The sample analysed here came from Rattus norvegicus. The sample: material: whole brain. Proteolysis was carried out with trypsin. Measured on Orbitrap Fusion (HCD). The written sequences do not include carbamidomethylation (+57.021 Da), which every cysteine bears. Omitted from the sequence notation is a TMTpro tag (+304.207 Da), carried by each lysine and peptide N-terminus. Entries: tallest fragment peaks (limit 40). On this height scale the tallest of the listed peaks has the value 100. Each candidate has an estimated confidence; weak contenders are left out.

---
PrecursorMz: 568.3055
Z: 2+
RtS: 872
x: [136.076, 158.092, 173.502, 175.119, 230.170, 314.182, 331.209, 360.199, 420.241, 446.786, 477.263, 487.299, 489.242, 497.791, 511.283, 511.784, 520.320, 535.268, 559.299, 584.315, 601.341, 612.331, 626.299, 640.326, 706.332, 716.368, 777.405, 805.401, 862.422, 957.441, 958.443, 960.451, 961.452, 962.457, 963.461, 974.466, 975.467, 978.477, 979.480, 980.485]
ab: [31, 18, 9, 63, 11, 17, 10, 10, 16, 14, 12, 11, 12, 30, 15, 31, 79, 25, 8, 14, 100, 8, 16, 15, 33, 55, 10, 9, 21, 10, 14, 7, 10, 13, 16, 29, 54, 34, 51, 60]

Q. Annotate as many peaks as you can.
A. [(158.092, "y(1)-NH3"), (175.119, "y(1)"), (314.182, "y(3)-NH3"), (331.209, "y(3)"), (420.241, "b(1)"), (487.299, "y(5)"), (535.268, "b(2)"), (559.299, "precursor-H2O++"), (584.315, "y(6)-NH3"), (601.341, "y(6)"), (706.332, "b(4)"), (716.368, "y(7)"), (777.405, "a(5)"), (805.401, "b(5)"), (862.422, "b(6)")]

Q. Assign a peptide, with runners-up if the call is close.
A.
1. DDNGVGVR	very high

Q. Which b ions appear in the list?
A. b1, b2, b4, b5 and b6.